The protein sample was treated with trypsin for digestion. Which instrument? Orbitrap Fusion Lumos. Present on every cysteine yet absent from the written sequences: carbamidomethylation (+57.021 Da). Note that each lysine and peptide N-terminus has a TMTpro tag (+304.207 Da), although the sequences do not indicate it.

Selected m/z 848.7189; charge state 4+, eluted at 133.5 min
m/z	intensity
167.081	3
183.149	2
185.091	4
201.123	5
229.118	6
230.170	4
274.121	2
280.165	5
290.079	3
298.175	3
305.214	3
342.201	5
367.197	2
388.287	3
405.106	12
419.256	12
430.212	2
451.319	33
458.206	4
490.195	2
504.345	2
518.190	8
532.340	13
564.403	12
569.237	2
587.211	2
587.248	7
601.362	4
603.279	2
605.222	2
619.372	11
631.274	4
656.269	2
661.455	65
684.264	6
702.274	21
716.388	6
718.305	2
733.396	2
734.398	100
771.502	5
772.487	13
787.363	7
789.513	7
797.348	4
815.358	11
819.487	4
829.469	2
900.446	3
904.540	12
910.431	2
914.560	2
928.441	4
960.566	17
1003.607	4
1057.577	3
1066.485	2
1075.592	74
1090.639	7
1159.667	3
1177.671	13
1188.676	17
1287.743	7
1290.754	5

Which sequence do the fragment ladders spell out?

With a charge of 4+, the precursor at m/z 848.7189 amounts to 3390.846 Da as a neutral molecule.

Starting from water plus a proton (19.018), the y series reads from the C-terminus:
y1 451.319: +432.301 = K(+304.21)
y2 564.403: +113.084 = L/I
y3 661.455: +97.052 = P
y4 789.513: +128.058 = Q
y5 904.540: +115.027 = D
y6 1003.607: +99.067 = V
y7 1090.639: +87.032 = S
y8 1177.671: +87.032 = S
y9 1290.754: +113.083 = L/I
Whole peptide (MH+) minus the last y ion: 2101.10 = a stretch of undetermined residues

b ions, from the N-terminus, starting at a proton (1.007):
b1 419.256: +418.249 = N with the terminal +304.21
b2 532.340: +113.084 = L/I
b3 619.372: +87.032 = S
b4 734.398: +115.026 = D
b6 960.566: +226.168 = tentatively L/I + L/I
b7 1075.592: +115.026 = D
b8 1188.676: +113.084 = L/I
b9 1287.743: +99.067 = V

Across the two ladders, b 1287.743 to the complement of y 1290.754: 814.36 = a stretch of undetermined residues

Result: NLSD<gap 226.168>DLV<gap 814.36>LSSVDQPLK, incomplete where a mass is shown. I and L are not distinguished.

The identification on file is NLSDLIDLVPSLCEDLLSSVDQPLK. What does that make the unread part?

226.168 Da is LI, whose residues add up to 226.168.
814.36 Da is PSLC[+57.0215]EDL, whose residues add up to 814.353.
Total: 3390.845 Da calculated, 3390.846 Da from the precursor.

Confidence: firm
Matched peaks: 167.081 -> PS-H2O internal, 185.091 -> PS internal, 201.123 -> LS internal, 229.118 -> DL internal, 274.121 -> LC internal, 280.165 -> PSL-H2O internal, 290.079 -> CE internal, 298.175 -> PSL internal, 305.214 -> cleaved tag, 342.201 -> DLI internal, 405.106 -> CED internal, 419.256 -> b1, 451.319 -> y1, 458.206 -> PSLC internal, 490.195 -> SLCE internal, 504.345 -> a2, 518.190 -> LCED internal, 532.340 -> b2, 564.403 -> y2, 587.248 -> PSLCE internal, 601.362 -> b3-H2O, 619.372 -> b3, 661.455 -> y3, 702.274 -> PSLCED internal, 716.388 -> b4-H2O, 734.398 -> b4, 771.502 -> y4-H2O, 772.487 -> y4-NH3, 789.513 -> y4, 829.469 -> b5-H2O, 904.540 -> y5, 960.566 -> b6, 1003.607 -> y6, 1057.577 -> b7-H2O, 1075.592 -> b7, 1090.639 -> y7, 1159.667 -> y8-H2O, 1177.671 -> y8, 1188.676 -> b8, 1287.743 -> b9, 1290.754 -> y9